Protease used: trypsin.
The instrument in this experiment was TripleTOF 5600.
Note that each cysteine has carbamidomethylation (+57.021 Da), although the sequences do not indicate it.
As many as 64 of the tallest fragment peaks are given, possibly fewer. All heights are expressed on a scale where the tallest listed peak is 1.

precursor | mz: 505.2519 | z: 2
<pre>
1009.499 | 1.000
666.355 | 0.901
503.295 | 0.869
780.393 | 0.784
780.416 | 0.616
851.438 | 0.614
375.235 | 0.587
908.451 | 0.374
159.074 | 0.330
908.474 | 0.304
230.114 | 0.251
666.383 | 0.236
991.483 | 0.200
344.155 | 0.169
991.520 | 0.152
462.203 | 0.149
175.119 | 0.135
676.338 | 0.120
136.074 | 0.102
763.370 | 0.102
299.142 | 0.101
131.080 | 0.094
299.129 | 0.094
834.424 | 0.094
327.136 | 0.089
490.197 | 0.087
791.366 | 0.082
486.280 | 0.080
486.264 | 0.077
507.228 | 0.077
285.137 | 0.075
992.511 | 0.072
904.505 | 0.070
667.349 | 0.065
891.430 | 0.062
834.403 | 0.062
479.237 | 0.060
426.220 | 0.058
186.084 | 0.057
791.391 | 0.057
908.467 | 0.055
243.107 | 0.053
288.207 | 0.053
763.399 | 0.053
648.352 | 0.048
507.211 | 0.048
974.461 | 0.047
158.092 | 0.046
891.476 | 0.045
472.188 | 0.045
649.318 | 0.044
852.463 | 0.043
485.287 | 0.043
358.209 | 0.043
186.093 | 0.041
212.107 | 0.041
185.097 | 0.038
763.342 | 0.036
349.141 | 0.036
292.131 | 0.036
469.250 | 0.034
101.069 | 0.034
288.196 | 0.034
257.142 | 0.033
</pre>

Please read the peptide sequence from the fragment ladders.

Precursor (2+) at m/z 505.2519: neutral mass 1008.489 Da.

y ions, from the C-terminus, starting at water plus a proton (19.018):
y1 175.119: +156.101 = R
y2 288.207: +113.088 = L/I
y3 375.235: +87.028 = S
y4 503.295: +128.060 = Q
y5 666.355: +163.060 = Y
y6 780.393: +114.038 = N
y7 851.438: +71.045 = A
y8 908.451: +57.013 = G
The whole peptide (MH+) lies 101.05 above the last y ion, matching T

Series: b; read from: N-terminus; start: a proton (1.007):
b2 159.074: +158.067 = a gap (could be A + S, or G + T, in either order)
b3 230.114: +71.040 = A
b4 344.155: +114.041 = N
b5 507.211: +163.056 = Y

TGANYQSLR matches; calculated mass 1008.499 Da. The steps do not tell L from I, so the letters chosen there are not shown by the ladders.

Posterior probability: 0.90
What each peak is:
m/z 131.08: a2
m/z 136.07: Y immonium
m/z 158.09: y1-NH3
m/z 159.07: b2
m/z 175.12: y1
m/z 230.11: b3
m/z 243.11: GAN internal
m/z 288.21: y2
m/z 292.13: YQ internal
m/z 327.14: b4-NH3
m/z 344.16: b4
m/z 358.21: y3-NH3
m/z 375.24: y3
m/z 426.22: y7^2
m/z 485.29: y4-H2O
m/z 486.26: y4-NH3
m/z 490.20: b5-NH3
m/z 503.30: y4
m/z 507.21: b5
m/z 648.35: y5-H2O
m/z 649.32: y5-NH3
m/z 666.36: y5
m/z 763.37: y6-NH3
m/z 780.39: y6
m/z 834.40: y7-NH3
m/z 851.44: y7
m/z 891.43: y8-NH3
m/z 908.45: y8
m/z 1009.50: prec